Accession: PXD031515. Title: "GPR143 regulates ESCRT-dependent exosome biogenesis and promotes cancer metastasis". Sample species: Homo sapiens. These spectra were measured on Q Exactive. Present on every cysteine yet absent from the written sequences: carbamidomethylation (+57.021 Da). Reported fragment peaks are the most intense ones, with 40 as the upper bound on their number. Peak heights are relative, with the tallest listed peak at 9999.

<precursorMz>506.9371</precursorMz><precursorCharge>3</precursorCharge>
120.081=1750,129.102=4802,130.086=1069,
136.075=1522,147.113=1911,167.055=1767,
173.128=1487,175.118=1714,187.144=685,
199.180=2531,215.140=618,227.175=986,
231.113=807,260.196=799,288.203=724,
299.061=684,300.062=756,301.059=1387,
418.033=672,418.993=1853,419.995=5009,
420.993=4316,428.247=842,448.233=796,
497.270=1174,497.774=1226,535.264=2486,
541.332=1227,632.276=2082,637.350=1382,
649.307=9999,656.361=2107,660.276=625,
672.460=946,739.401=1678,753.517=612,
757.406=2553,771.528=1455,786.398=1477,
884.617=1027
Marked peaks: 175.118 is y1, 288.203 is y2, 428.247 is b4, 448.233 is y3, 535.264 is y4, 541.332 is b5, 632.276 is y5-NH3, 649.307 is y5, 656.361 is b6, 739.401 is b7-H2O, 757.406 is b7
Possible sequences:
#1 KADLLDTINSCIR, firm, 99%
Calculated mass: 1517.7872 Da | Error: +1.5 ppm | Matched intensity: 37% | Bond coverage: 9 of 12 | From protein: High affinity cAMP-specific and IBMX-insensitive 3',5'-cyclic phosphodiesterase 8A (PDE8A, O60658) | Measured neutral mass: 1517.789 Da | Stretches of unproven order: K1-L4